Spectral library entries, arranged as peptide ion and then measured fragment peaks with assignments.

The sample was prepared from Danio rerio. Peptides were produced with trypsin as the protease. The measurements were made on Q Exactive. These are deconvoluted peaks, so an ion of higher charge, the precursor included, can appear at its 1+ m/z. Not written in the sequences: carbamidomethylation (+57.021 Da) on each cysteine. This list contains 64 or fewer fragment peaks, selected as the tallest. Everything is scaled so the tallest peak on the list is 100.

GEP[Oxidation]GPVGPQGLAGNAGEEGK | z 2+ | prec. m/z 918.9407
101.07 1% imm(Q)
129.10 3% y1-H2O
143.08 1% int P[Oxidation]G-CO
147.11 2% y1
155.08 1% int GP
159.08 1% a2
169.13 6% int PV-CO
171.08 6% int P[Oxidation]G
187.07 2% b2
197.13 1% int PV
204.13 7% y2
226.12 1% int PQ
226.15 1%
254.15 1% int GPV
268.13 3% int P[Oxidation]GP
285.15 2%
315.17 3% y3-H2O
333.18 4% y3
339.20 14%
361.24 1%
367.20 11% int P[Oxidation]GPV
388.22 2%
396.22 3% int PQGL
424.22 9% int P[Oxidation]GPVG
450.23 2%
462.22 1% y4
519.24 4% y5
523.29 1%
525.27 1% a6
535.25 1% b6-H2O
541.30 2%
553.26 5% b6
559.31 1%
590.28 3% y6
610.28 2% b7
649.33 2%
704.32 1% y7
761.34 9% y8
819.43 1%
832.38 9% y9
890.46 2%
945.46 2% y10
997.46 1%
1002.49 9% y11
1227.58 2%
1227.59 16% y13
1229.61 2%
1267.59 1% y14-NH3
1284.61 26% y14
1286.63 4%
1318.61 1%
1383.67 1% y15
1447.66 1%
1480.73 22% y16
1537.75 3% y17
1633.78 5% y18-NH3
1650.80 100% y18
Estimated confidence: 0.90

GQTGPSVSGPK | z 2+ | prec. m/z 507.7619
101.07 15% imm(Q)
110.07 34%
120.08 7%
127.09 5%
129.07 17%
129.10 38% y1-H2O
130.09 10% y1-NH3
134.34 5%
136.06 11%
136.08 9%
141.07 12%
143.08 5%
147.11 15% y1
152.03 6%
166.09 37%
167.06 15%
167.08 5%
169.06 49% b2-NH3
169.10 6%
175.12 5%
182.05 5%
183.11 7%
186.09 74% b2
201.12 5%
204.13 9%
208.28 6%
213.09 9%
220.63 5%
242.11 5% int GPS
243.11 5%
244.17 15% y2
246.18 17%
262.12 9%
270.11 8% b3-NH3
287.14 8% b3
289.71 5%
301.19 11% y3
309.12 12%
336.19 37% y7²⁺
348.19 7%
361.03 6%
361.19 10%
370.20 6% y4-H2O
388.22 27% y4
402.98 6%
418.99 19%
420.00 20%
420.99 72%
461.24 6%
461.74 6%
476.72 12%
490.25 26%
499.26 6%
516.66 6%
526.84 6%
574.32 9% y6
637.28 6%
671.37 46% y7
678.32 7%
728.39 58% y8
751.37 6%
815.36 6%
829.44 100% y9
Estimated confidence: 0.99

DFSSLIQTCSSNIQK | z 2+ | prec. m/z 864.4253
101.07 12% imm(Q)
102.06 12%
110.07 14%
120.08 41% imm(F)
129.10 14% y1-H2O
130.09 8% y1-NH3
136.08 48%
147.11 34% y1
158.09 10%
172.12 8%
173.13 8% int SL-CO
175.12 21%
186.09 22%
197.13 13%
199.18 8%
201.12 21% int SL
215.14 23%
217.14 27%
226.12 13%
229.12 12%
235.11 40% a2
242.15 10% int IQ
243.13 12%
244.09 8%
245.13 15%
257.16 15% y2-H2O
263.10 32% b2
270.15 15%
272.17 13%
275.17 17% y2
285.16 82%
296.06 15%
332.12 14% b3-H2O
342.06 57%
350.13 17% b3
388.25 8% y3
401.14 26%
419.16 36% b4-H2O
502.30 8% y4
504.24 8%
514.23 12%
532.24 38% b5-H2O
550.25 26% b5
628.34 12%
676.36 12% y6
701.37 7%
774.31 7%
836.38 27% y7
937.44 60% y8
1020.55 8%
1047.49 15% y9-H2O
1048.47 39% y9-NH3
1065.50 83% y9
1084.54 15%
1115.56 9%
1118.51 7%
1145.54 11%
1178.58 62% y10
1194.62 15%
1279.62 16%
1280.60 9%
1343.63 100%
2226.08 12%
2232.07 30%
Estimated confidence: 0.90

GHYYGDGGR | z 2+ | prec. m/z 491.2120
101.07 10%
110.07 34% imm(H)
111.06 8%
120.08 17%
123.06 13%
125.03 9%
129.10 39%
130.09 17%
133.08 45%
135.06 13%
136.08 14% imm(Y)
137.07 19%
139.05 30%
147.06 16%
147.11 29%
148.06 26%
149.07 36%
151.05 15%
153.07 16%
157.10 9%
157.13 24%
158.09 10% y1-NH3
159.08 10%
163.05 12%
165.07 47%
166.07 15%
167.08 13%
167.09 24% a2
169.06 10%
169.10 8%
175.12 45% y1
178.06 24%
181.06 15%
182.07 8%
183.08 77%
185.09 11%
185.13 9%
186.09 9%
195.09 77% b2
197.06 8%
199.07 33%
201.09 28%
201.12 13%
215.07 21%
217.08 28%
222.09 8%
233.08 27%
238.08 8%
240.10 9%
242.15 9%
259.09 11%
289.16 20% y3
358.15 11% b3
382.17 8%
404.67 8%
461.21 12% y5
473.70 14%
624.27 20% y6
719.31 11%
787.33 44% y7
791.30 16%
835.32 41%
852.35 100%
963.43 22%
Estimated confidence: 0.99

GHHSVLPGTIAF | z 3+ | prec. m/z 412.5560
103.05 3%
110.07 7% imm(H)
120.08 100% imm(F)
129.10 3%
136.08 2%
147.11 4%
149.06 3%
155.08 7% int PG
166.09 85% y1
171.08 4%
173.13 3%
175.12 7%
191.12 3%
195.09 5% b2
199.18 2%
201.12 13%
210.12 3%
219.08 4%
225.10 2% int HS
228.13 5%
233.16 4%
237.12 17% y2
238.12 23% int PGT-H2O
245.63 3%
256.13 8% int PGT
261.16 2%
284.06 5%
296.06 2%
314.14 7% b3-H2O
323.21 3%
324.17 2% int HSV
332.15 4% b3
337.65 2%
351.20 2%
383.67 2%
401.17 2% b4-H2O
418.24 2%
419.18 5% b4
420.73 3%
430.28 2%
437.25 4% int HSVL
476.22 2%
490.25 3% a5
500.23 11% b5-H2O
518.25 11% b5
565.31 6%
577.34 5%
594.37 6%
596.29 3%
603.33 5% a6
613.32 9% b6-H2O
623.29 5%
631.33 44% b6
710.33 6%
728.38 5% b7
745.37 3%
755.36 6%
769.38 3%
773.37 9%
785.40 8% b8
841.44 5%
858.45 7% a9
868.44 34% b9-H2O
886.45 23% b9
Estimated confidence: 0.99